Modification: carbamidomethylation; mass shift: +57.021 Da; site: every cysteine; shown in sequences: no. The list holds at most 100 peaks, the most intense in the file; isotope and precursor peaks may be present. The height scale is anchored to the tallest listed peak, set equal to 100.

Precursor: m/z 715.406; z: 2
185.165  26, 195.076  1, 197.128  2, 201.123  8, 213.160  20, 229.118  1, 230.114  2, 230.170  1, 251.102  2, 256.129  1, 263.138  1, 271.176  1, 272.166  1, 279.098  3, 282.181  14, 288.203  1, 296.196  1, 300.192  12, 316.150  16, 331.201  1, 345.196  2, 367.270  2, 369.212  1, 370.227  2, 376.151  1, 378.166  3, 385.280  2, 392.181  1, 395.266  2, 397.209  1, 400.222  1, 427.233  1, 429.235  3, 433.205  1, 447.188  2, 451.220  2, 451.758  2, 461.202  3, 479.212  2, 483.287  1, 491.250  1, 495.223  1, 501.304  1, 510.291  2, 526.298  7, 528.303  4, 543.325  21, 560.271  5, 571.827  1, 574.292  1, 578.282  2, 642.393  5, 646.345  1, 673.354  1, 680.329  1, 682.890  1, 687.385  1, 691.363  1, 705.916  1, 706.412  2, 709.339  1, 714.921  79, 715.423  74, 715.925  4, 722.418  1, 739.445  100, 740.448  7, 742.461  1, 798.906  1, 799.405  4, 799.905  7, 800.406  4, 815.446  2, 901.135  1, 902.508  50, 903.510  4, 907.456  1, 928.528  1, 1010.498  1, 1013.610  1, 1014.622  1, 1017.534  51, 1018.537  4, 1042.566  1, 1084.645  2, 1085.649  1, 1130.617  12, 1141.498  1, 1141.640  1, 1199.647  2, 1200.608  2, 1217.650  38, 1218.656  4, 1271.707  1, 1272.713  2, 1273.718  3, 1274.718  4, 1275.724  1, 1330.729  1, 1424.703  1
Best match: VLSIDYPVPSAIR, near certain
Modified residues: none | Chemical formula: C66H108N16O19 | Theoretical neutral mass: 1428.7977 Da | Bonds covered: 9 of 12 | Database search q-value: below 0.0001 | Source protein: Chitin synthase (CTHT_0051660, G0SDG1) | Location: 141-153 | Species: Chaetomium thermophilum
Interpreted peaks: 288.203 (y2) | 543.325 (y5) | 642.393 (y6) | 739.445 (y7) | 370.227 (y7++) | 902.508 (y8) | 451.758 (y8++) | 1017.534 (y9) | 1130.617 (y10) | 1217.650 (y11) | 1330.729 (y12) | 213.160 (b2) | 300.192 (b3) | 528.303 (b5) | 691.363 (b6) | 271.176 (y2-NH3) | 526.298 (y5-NH3) | 722.418 (y7-NH3) | 1199.647 (y11-H2O) | 282.181 (b3-H2O) | 395.266 (b4-H2O) | 510.291 (b5-H2O) | 673.354 (b6-H2O) | 185.165 (a2) | 197.128 (PV internal) | 201.123 (LS internal) | 229.118 (ID internal) | 251.102 (DY-CO internal) | 256.129 (PSA internal) | 279.098 (DY internal) | 316.150 (SID internal) | 369.212 (PSAI internal) | 376.151 (DYP internal) | 392.181 (IDY internal) | 429.235 (LSID internal) | 479.212 (SIDY internal) | 740.448 (y7 isotope) | 903.510 (y8 isotope) | 1018.537 (y9 isotope) | 1218.656 (y11 isotope)

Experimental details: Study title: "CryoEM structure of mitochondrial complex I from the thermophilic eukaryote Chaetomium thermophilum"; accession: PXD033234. The biological source of the sample is Thermochaetoides thermophila. Sample conditions: material: purified mitochondrial complex I. For digestion, trypsin was used. MS2 spectra: HCD, acquired on Orbitrap Fusion Lumos.